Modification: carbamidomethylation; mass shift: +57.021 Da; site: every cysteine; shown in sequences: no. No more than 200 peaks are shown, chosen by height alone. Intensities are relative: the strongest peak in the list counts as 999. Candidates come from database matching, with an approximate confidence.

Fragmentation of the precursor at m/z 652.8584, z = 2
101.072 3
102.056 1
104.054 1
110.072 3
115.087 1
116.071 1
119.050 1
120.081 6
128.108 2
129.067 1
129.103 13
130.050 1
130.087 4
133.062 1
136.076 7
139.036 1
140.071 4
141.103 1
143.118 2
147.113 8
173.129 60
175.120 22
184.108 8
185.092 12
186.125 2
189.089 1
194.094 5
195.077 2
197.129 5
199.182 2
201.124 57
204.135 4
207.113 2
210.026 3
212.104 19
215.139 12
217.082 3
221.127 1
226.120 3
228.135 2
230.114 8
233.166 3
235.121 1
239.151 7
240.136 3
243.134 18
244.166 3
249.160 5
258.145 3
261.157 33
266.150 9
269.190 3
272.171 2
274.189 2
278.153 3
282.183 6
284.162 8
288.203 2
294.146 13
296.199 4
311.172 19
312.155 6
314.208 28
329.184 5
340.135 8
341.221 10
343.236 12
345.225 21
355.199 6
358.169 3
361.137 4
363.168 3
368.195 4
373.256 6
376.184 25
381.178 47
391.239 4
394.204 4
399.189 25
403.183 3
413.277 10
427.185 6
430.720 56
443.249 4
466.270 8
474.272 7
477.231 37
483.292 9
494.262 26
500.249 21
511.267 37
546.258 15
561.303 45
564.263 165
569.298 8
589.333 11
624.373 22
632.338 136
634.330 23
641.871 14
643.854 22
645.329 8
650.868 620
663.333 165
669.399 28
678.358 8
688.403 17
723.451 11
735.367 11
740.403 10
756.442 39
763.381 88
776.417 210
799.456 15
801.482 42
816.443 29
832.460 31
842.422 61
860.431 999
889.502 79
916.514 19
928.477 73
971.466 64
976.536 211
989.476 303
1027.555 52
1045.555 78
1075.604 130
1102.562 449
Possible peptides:
1) QTVSLLVSTDGGK - 99%
Explained intensity: 25%
Bond coverage: 11 of 12
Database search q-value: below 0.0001
Precursor neutral mass: 1303.702 Da
Order not shown by the fragments: Q1-T2
Fragment assignments: y1 (147.113), y2 (204.135), y3 (261.157), y4 (376.184), y5 (477.231), y6 (564.263), y7 (663.333), y8 (776.417), y9 (889.502), y10 (976.536), y11 (1075.604), b2 (230.114), b3 (329.184), y1-H2O (129.103), y1-NH3 (130.087), y2-H2O (186.125), y6-H2O (546.258), y7-H2O (645.329), b2-H2O (212.104), b3-H2O (311.172), b3-NH3 (312.155), b4-NH3 (399.189), b6-H2O (624.373), a1 (101.072), precursor-H2O²⁺ (643.854), internal-SLL-H2O (296.199), internal-SLL (314.208), internal-STDG (361.137), internal-VSTD (403.183), internal-VSLL (413.277)

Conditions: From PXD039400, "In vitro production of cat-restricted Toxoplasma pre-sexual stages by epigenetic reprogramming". Species listed for the study: Homo sapiens and Toxoplasma gondii RH. Sample conditions: strain: RH AP2XII-1 mAID / AP2XI-2 mAID; material: infected human foreskin fibroblast cells; genotype: AP2XII-1 and AP2XI-2 conditional double knockdown (auxin-inducible degron); treatment: indole-3-acetic acid (AP2 depletion); time: 48 h; medium: DMEM with 10% fetal bovine serum. Enzyme: trypsin. The instrument used was Q Exactive HF.